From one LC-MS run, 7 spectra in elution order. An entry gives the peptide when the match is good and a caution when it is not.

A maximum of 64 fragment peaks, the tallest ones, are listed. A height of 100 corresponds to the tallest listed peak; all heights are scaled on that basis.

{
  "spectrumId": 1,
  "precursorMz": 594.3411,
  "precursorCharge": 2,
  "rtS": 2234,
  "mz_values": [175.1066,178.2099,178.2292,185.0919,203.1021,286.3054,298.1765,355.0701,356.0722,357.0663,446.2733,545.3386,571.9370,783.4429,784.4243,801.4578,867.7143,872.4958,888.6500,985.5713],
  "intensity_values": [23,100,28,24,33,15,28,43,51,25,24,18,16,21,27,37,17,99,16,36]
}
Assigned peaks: a2 = 175.1066, b2-H2O = 185.0919, b2 = 203.1021, b3-H2O = 298.1765, y3 = 446.2733, y4 = 545.3386, y6-NH3 = 784.4243, y6 = 801.4578, y7 = 872.4958, y8 = 985.5713
Putative peptide: TTIAQQVK[GG]GK
Probability correct: 98%
Error: +0.6 ppm; Intensity explained: 51%; Source protein: Vesicle-fusing ATPase (NSF, P46459); Species: Homo sapiens

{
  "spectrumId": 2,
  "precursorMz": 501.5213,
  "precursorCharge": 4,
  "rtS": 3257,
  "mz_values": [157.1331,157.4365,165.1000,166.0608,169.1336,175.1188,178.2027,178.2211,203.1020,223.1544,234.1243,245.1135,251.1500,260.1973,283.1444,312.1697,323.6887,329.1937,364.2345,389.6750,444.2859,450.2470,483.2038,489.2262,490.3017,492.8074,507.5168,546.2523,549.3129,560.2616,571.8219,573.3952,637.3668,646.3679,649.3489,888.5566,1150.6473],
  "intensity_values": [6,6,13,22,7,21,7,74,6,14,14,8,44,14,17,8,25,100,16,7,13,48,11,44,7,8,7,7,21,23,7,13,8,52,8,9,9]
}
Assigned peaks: y3 2+ = 165.1000, y1 = 175.1188, a2 = 223.1544, y4 2+ = 245.1135, b2 = 251.1500, y3-NH3 = 312.1697, y3 = 329.1937, b3 = 364.2345, int(HLAQ) = 450.2470, y4 = 489.2262, y5 = 560.2616, b9 2+ = 571.8219
Putative peptide: IHLAQSLHK[GG]LSTAC[Carbamidomethyl]PGR
Probability correct: 90%
Error: +1.5 ppm; Intensity explained: 48%; Source protein: Exportin-2 (CSE1L, P55060); Species: Homo sapiens

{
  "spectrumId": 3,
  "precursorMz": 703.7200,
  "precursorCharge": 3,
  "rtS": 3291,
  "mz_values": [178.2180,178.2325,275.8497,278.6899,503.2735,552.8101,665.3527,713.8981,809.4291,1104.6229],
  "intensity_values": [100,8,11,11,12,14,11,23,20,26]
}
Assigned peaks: y9 2+ = 552.8101, b8-H2O = 665.3527, y12 2+ = 713.8981, y6 = 809.4291, y9 = 1104.6229
Putative peptide: SPLLAGGSPPQPVVPAHK[GG]DK
Probability correct: 55%

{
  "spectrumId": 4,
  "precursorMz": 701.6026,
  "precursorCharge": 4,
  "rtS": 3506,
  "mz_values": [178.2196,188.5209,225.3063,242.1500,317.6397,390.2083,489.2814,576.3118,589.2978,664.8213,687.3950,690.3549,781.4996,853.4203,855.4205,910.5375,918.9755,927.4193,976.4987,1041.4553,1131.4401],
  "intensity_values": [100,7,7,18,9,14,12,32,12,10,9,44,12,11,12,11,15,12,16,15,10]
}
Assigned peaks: b2 = 242.1500, y3 = 390.2083, y4 = 489.2814, y5 = 576.3118, y6 = 690.3549, b6 = 781.4996, y7 = 853.4203, b7 = 910.5375, b15 2+ = 918.9755
Putative peptide: LQLK[GG]AIEPQKEEADENYNSVNTR
Probability correct: 85%
Error: +1.0 ppm; Intensity explained: 44%; Source protein: Syntaxin-4 (STX4, Q12846); Species: Homo sapiens

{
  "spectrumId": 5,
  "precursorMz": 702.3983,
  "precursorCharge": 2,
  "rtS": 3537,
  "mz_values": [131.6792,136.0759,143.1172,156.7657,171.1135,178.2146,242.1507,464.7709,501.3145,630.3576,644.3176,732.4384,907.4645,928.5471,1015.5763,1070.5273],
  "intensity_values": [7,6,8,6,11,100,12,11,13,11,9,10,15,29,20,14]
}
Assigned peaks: a2 = 143.1172, b2 = 171.1135, b3 = 242.1507, y7 2+ = 464.7709, y5 = 732.4384, y7 = 928.5471, y8 = 1015.5763
Putative peptide: AVAFSPVTELK[GG]K
Probability correct: 85%
Error: +0.0 ppm; Intensity explained: 36%; Source protein: ATP-dependent 6-phosphofructokinase, liver type (PFKL, P17858); Species: Homo sapiens

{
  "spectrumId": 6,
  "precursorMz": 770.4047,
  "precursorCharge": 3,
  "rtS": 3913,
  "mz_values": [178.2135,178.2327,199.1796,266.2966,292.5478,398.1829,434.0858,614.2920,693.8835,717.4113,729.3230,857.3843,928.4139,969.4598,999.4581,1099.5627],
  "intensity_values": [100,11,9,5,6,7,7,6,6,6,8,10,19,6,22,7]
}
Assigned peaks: a2 = 199.1796, y4 = 614.2920, y5 = 729.3230, y6 = 857.3843, y7 = 928.4139, y16-NH3 2+ = 969.4598, y8 = 999.4581
Putative peptide: LIKPK[GG]VMEGTVAAQDEFYR
Probability correct: 50%
Next best: LIK[GG]PKVMEGTVAAQDEFYR - 40%
Localization is not certain.
Source protein: Tyrosine-protein kinase CSK (CSK, P41240); Species: Homo sapiens

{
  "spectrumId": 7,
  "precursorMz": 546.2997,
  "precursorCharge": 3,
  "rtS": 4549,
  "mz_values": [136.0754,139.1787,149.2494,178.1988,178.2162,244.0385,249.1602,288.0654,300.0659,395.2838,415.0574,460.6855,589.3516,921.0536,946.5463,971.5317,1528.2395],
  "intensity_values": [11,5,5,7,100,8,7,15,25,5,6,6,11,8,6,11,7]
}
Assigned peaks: imm Y = 136.0754, a2 = 249.1602, y5 = 589.3516, y9 = 971.5317
Putative peptide: LYFK[GG]PIGDPVFAR
Probability correct: 60%

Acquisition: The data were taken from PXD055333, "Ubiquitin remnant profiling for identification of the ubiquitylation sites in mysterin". The sample is from Homo sapiens. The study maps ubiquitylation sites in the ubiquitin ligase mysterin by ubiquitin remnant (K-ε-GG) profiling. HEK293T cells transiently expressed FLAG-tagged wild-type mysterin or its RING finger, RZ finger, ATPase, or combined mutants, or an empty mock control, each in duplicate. Proteolysis: trypsin. The measurements used Orbitrap Fusion Lumos as the mass spectrometer and HCD for fragmentation.